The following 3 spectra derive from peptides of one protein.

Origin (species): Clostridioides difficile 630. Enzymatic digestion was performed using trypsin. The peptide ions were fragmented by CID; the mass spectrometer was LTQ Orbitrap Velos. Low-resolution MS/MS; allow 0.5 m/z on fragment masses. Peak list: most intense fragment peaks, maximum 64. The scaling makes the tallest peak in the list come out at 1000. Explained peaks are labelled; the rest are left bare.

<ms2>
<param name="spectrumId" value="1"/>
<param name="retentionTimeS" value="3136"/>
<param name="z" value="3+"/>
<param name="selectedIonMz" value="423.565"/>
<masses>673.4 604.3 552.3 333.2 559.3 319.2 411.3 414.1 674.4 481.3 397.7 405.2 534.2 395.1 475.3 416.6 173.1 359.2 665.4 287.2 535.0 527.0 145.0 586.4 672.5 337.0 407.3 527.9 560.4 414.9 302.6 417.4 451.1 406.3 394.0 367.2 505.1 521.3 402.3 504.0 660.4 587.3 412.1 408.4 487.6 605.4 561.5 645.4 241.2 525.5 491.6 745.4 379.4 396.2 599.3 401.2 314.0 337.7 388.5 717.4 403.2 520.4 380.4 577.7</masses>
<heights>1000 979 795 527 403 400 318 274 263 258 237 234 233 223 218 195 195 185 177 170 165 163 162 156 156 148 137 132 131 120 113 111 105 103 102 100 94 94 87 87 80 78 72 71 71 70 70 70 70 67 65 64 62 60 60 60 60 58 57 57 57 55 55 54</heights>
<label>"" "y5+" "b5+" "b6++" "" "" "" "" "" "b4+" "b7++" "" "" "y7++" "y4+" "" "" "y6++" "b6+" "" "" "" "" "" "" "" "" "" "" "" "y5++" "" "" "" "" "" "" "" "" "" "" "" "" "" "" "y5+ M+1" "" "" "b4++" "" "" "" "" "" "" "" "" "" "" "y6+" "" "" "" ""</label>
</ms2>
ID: THIEAIENTLK (confidence 99%)

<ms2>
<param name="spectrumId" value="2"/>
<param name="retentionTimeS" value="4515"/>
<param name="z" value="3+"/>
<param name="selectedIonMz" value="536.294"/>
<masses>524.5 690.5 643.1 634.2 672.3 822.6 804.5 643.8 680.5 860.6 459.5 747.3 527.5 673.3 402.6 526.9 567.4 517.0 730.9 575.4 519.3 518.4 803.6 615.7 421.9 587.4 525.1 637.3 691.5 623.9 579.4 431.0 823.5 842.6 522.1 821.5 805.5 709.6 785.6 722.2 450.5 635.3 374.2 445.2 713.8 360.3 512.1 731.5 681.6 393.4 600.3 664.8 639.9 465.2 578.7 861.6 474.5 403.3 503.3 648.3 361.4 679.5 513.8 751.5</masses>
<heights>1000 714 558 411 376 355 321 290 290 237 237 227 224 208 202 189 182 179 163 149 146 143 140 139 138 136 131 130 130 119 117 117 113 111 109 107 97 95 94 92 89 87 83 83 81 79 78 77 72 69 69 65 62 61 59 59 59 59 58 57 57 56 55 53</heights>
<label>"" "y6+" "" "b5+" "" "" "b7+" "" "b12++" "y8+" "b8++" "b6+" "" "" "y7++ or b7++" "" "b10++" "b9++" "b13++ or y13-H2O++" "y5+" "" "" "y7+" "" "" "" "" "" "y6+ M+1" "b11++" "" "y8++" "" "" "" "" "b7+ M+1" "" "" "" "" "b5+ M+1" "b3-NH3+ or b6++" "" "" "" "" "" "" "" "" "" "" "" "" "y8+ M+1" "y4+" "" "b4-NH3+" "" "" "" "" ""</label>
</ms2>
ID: KDFENLGLDTILTK (confidence 99%)

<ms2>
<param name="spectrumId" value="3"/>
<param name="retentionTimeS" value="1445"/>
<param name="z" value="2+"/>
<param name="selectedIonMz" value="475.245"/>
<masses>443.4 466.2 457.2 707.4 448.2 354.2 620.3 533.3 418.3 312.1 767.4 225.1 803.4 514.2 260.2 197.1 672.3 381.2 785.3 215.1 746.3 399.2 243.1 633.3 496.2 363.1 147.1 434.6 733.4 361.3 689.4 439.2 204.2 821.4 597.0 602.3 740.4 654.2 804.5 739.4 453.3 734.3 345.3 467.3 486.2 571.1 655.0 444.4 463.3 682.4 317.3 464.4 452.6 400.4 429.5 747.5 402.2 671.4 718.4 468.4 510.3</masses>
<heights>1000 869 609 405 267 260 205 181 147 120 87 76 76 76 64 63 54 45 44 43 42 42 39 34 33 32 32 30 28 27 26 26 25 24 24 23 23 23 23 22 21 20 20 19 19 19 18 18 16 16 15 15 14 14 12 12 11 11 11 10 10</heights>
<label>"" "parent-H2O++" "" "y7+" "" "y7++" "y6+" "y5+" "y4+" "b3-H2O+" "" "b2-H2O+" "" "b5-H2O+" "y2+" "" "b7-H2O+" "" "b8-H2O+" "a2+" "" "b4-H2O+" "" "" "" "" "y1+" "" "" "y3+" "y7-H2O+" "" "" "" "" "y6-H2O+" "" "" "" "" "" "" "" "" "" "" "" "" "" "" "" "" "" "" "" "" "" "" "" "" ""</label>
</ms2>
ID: EISSDGTLK (confidence 99%)

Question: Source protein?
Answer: Glutamyl-aminopeptidase, M42 family (CD630_21520, Q185U0).

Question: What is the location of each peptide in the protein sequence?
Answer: KDFENLGLDTILTK (34-47), EISSDGTLK (79-87), THIEAIENTLK (327-337).

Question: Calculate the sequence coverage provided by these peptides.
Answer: The peptides include 34 of the 346 residues of the protein (10%).